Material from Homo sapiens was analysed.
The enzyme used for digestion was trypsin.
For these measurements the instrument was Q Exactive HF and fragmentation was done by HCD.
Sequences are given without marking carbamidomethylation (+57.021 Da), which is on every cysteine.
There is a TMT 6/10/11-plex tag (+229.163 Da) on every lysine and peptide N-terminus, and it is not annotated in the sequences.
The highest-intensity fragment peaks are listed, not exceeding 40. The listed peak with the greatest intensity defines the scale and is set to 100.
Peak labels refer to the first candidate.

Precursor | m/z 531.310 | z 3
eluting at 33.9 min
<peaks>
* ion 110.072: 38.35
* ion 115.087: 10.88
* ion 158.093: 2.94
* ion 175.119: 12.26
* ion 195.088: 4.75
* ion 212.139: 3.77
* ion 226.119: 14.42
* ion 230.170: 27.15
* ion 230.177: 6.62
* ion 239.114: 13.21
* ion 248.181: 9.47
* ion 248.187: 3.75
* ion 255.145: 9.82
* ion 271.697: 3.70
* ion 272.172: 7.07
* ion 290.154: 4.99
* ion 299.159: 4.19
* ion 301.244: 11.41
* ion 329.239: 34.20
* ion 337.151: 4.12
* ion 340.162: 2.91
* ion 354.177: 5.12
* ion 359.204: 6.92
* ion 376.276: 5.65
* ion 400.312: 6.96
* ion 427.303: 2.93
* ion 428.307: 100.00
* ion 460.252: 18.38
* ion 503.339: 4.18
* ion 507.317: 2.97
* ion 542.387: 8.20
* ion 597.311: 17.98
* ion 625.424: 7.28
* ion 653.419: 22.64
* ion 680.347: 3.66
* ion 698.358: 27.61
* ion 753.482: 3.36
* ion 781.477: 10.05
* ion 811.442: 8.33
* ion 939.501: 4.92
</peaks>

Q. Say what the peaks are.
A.
mz,ion
175.12,y1
272.17,y2
359.20,y3
460.25,y4
597.31,y5
299.16,y5 2+
698.36,y6
811.44,y7
939.50,y8
329.24,b1
428.31,b2
653.42,b4
781.48,b5
158.09,y1-NH3
255.15,y2-NH3
290.15,y5-H2O 2+
680.35,y6-H2O
301.24,a1
400.31,a2
625.42,a4
753.48,a5
226.12,internal PQ
239.11,internal TH
340.16,internal THT
354.18,internal PQQ
110.07,H immonium
230.17,intact tag

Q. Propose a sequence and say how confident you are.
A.
#1 VVPQQITHTSPR - 0.99